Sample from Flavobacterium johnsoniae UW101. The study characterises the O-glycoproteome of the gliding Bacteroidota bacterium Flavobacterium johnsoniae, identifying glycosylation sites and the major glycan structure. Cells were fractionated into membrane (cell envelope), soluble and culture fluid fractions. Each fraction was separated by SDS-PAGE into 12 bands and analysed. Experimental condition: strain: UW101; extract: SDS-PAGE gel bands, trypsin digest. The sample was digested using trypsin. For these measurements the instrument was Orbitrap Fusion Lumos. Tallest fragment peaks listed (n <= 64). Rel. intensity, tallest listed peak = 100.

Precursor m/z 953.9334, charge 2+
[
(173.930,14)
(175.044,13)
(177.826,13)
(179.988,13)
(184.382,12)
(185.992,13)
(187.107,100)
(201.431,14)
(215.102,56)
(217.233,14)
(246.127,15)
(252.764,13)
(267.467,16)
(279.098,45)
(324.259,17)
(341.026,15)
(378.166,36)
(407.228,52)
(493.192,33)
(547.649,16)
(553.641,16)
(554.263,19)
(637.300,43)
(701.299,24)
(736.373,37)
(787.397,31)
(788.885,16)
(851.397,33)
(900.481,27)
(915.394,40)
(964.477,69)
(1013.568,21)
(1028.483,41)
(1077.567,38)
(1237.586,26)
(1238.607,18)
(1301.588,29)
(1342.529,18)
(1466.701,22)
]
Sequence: DVYDLC[Carbamidomethyl]ILDVM[Oxidation]M[Oxidation]PYK
Match probability: 0.99
Runners-up: none
Modifications: carbamidomethylation on C6, oxidation on M11 and oxidation on M12
Calculated monoisotopic mass: 1905.8562 Da
Precursor error: -2.1 ppm
Species: Flavobacterium johnsoniae
Precursor neutral mass: 1905.852 Da
Peak identities: 187.107 a2, 964.477 y8-CH4SO, 215.102 b2, 407.228 y3, 637.300 y5-CH4SO, 1028.483 y8, 915.394 y7, 1077.567 y9-CH4SO, 736.373 y6-CH4SO, 378.166 b3, 493.192 b4, 851.397 y7-CH4SO, 1301.588 y10, 1237.586 y10-CH4SO, 701.299 y5, 554.263 y4